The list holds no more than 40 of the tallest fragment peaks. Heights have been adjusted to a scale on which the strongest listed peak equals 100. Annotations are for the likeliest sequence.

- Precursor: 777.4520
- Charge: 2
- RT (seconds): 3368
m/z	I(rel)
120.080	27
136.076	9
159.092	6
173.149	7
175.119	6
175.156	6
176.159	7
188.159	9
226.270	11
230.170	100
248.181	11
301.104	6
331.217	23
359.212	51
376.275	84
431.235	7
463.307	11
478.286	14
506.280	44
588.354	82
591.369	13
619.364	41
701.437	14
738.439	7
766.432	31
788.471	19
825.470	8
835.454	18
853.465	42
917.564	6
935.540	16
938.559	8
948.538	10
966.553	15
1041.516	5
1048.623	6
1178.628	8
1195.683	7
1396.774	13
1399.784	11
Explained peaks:
376.275 → y1 +K[+229.1629]
588.354 → y3 +PD
701.437 → y4 +L
788.471 → y5 +S
935.540 → y6 +F
1048.623 → y7 +L
1195.683 → y8 +F
359.212 → b1 +[+229.1629]-E
506.280 → b2 +F
619.364 → b3 +L
766.432 → b4 +F
853.465 → b5 +S
966.553 → b6 +L
1178.628 → b8 +PD
835.454 → b5-H2O
948.538 → b6-H2O
331.217 → a1
478.286 → a2
591.369 → a3
738.439 → a4
825.470 → a5
938.559 → a6
120.080 → immonium F
230.170 → whole tag
Top hit: [+229.1629]-EFLFSLPDK[+229.1629] [99%]
Calculated monoisotopic mass: 1552.8907 Da; Error: -0.8 ppm; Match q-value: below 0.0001; Source protein: ATPase family AAA domain-containing protein 2 (ATAD2, Q6PL18); Protein positions: 593-601; Protein's organism: Homo sapiens; Stretches of unproven order: P7-D8

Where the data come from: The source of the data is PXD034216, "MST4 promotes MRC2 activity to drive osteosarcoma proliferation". Taxonomy: Homo sapiens. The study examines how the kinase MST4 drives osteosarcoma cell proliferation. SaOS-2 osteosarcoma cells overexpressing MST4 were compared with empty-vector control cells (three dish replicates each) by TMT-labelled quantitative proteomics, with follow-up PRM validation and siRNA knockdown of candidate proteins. Conditions of this sample: strain: SaOS-2; material: osteosarcoma cells; tmt mix: MST4 overexpression and empty vector control, three replicates each. Proteolysis was carried out with trypsin. Mass spectrometer: Orbitrap Fusion. Fragmentation method: HCD.